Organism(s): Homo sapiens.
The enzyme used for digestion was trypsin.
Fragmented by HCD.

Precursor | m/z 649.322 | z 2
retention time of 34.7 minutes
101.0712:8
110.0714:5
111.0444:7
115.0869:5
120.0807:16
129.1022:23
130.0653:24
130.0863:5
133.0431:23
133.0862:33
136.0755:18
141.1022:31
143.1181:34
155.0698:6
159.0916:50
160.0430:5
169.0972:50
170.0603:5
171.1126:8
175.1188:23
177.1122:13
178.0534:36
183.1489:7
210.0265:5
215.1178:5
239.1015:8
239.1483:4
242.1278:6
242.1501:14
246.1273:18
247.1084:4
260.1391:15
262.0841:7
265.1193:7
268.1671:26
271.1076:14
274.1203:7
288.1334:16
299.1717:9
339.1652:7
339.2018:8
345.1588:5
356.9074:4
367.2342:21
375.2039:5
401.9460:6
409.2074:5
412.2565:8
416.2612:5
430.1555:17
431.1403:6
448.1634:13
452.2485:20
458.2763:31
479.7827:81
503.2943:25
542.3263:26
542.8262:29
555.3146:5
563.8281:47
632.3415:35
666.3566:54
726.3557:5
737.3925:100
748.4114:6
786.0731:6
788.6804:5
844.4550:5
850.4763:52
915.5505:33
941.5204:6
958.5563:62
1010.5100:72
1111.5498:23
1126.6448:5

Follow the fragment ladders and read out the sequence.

The precursor appears at m/z 649.322 with charge 2+; its neutral mass is 1296.629 Da.

y fragments, read from the C-terminus, starting with one water and one proton (19.018):
y1 175.1188: +156.1010 = R
y3 416.2612: +241.1424 = a mass that would fit L/I + Q
y4 503.2943: +87.0331 = S
y5 666.3566: +163.0623 = Y
y6 737.3925: +71.0359 = A
y7 850.4763: +113.0838 = L/I
y8 1010.5100: +160.0337 = C(+57.02)
y9 1111.5498: +101.0398 = T
Subtract the last y ion from the whole peptide (MH+): 186.09 = W

Stepping through the b ions from the N-terminus, beginning from a proton (1.007):
b2 288.1334: +287.1261 = a mass that would fit M + R, or T + W
b3 448.1634: +160.0300 = C(+57.02)

From these steps alone: WTC(+57.02)LAYS[241.1424]R. Read L as L or I.

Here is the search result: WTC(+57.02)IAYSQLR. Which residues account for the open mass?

241.1424: QL, 241.143 by calculation
Calculated mass 1296.628 Da; observed 1296.629 Da.

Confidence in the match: very strong
Fragment annotation: 175.1188 [y1 +R]; 416.2612 [y3 +QL]; 503.2943 [y4 +S]; 666.3566 [y5 +Y]; 737.3925 [y6 +A]; 850.4763 [y7 +I]; 1010.5100 [y8 +C(+57.02)]; 1111.5498 [y9 +T]; 288.1334 [b2 +WT]; 448.1634 [b3 +C(+57.02)]; 430.1555 [b3-H2O]; 260.1391 [a2]; 345.1588 [internal-C(+57.02)IA]; 101.0712 [imm. Q]; 133.0431 [imm. C(cam)]; 136.0755 [imm. Y]; 159.0916 [imm. W]